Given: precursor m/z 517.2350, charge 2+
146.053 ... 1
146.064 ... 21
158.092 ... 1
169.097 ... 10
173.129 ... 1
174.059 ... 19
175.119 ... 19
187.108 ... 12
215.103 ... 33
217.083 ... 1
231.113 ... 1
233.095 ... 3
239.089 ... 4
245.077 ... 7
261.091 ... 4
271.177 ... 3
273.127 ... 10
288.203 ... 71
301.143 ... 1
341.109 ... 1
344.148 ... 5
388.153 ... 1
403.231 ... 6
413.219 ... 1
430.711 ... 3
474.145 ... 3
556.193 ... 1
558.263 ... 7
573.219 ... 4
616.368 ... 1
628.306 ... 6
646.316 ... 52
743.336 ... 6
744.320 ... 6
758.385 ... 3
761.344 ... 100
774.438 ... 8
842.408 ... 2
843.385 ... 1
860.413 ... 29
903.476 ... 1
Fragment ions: 175.119 = y1 | 288.203 = y2 | 403.231 = y3 | 646.316 = y5 | 761.344 = y6 | 860.413 = y7 | 430.711 = y7^2+ | 174.059 = b1 | 273.127 = b2 | 388.153 = b3 | 158.092 = y1-NH3 | 271.177 = y2-NH3 | 628.306 = y5-H2O | 743.336 = y6-H2O | 744.320 = y6-NH3 | 842.408 = y7-H2O | 843.385 = y7-NH3 | 146.064 = a1 | 187.108 = int. VD-CO | 215.103 = int. VD | 217.083 = int. DE-CO | 245.077 = int. DE | 344.148 = int. VDE | 474.145 = int. DEND
Call: [+42.0106]-MVDENDIR [0.99]
Molecular formula: C41H68N12O17S; Monoisotopic mass: 1032.4546 Da; Share of listed intensity explained: 89%; From protein: ATP-binding cassette sub-family B member 5 (ABCB5, Q2M3G0); Organism: Homo sapiens; Observed mass: 1032.455 Da; Order not shown by the fragments: E4-N5

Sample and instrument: The sample material stems from Homo sapiens. Ions fragmented via HCD.